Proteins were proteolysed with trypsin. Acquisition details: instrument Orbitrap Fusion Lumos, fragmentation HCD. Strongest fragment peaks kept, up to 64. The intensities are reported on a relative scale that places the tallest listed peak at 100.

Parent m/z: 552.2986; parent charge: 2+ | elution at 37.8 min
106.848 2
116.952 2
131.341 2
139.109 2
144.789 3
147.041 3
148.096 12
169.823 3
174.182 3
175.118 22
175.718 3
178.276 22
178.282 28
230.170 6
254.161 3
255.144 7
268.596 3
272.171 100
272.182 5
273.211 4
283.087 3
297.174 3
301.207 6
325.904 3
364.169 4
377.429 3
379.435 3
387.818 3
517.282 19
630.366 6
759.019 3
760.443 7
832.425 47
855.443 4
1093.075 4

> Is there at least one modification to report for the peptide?
Yes, specifically a TMT 6/10/11-plex tag on the N-terminus.

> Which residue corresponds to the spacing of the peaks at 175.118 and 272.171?
That is a gap of 97.053, so it matches proline (P) (residue mass 97.053).

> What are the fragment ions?
y2 272.171; b6 832.425; y1 175.118; b3 517.282; y2-17 255.144; b4 630.366; cleaved tag 230.170; b1 301.207; a1 273.211; y2-18 254.161

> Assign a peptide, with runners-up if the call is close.
[+229.1629]-ATDLSDPR - confident, 98%

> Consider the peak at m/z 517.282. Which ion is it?
The peak at m/z 517.282 is b3: the first 3 residues (ATD), charge 1+.

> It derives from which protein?
Histidine-rich glycoprotein (FETUB, A0A8C0NY37, Canis lupus), residues 158 to 165.